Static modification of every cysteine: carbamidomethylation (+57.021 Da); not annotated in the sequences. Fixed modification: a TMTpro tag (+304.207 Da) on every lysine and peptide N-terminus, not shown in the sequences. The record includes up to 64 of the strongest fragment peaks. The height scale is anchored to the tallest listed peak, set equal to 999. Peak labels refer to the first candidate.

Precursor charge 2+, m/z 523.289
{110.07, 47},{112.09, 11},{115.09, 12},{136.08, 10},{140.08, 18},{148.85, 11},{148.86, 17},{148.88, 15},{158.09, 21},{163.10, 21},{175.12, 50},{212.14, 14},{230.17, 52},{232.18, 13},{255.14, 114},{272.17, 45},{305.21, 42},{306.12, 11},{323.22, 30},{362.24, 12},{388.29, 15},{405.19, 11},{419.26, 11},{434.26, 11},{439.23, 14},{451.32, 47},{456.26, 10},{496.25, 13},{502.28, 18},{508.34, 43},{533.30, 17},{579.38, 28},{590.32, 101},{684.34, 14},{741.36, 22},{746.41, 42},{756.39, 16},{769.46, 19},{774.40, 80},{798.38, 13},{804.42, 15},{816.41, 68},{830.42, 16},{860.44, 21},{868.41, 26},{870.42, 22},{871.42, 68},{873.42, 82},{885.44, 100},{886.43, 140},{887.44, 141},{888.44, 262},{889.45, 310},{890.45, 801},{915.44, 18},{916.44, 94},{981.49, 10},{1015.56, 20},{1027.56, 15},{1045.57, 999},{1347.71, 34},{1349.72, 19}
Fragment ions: [(175.12, "y1 +R"), (272.17, "y2 +P"), (456.26, "y4 +PS"), (684.34, "y8"), (362.24, "b1 +G"), (419.26, "b2 +G"), (533.30, "b4 +GG"), (590.32, "b5 +G"), (774.40, "b7 +PS"), (158.09, "y1-NH3"), (255.14, "y2-NH3"), (439.23, "y4-NH3"), (496.25, "y5-NH3"), (756.39, "b7-H2O"), (746.41, "a7"), (1045.57, "p"), (112.09, "Imm-R-NH3"), (305.21, "whole tag")]
Top candidate: GGGGGPSPR [strong, 90%]
Modified residues: only the fixed ones
Formula: C37[13C]7H73N13[15N]2O14
Explained intensity: 37%
Bond coverage: 6 of 8
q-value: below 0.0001
Species: Mus musculus
Measured neutral mass: 1044.563 Da

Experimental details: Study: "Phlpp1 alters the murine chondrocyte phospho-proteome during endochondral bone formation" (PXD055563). Organism(s): Mus musculus. Recorded for this sample: material: chondrocytes; extract: total protein (unenriched); fraction: 05. The proteins were cleaved with trypsin. What were the spectra measured on? Orbitrap Fusion Lumos.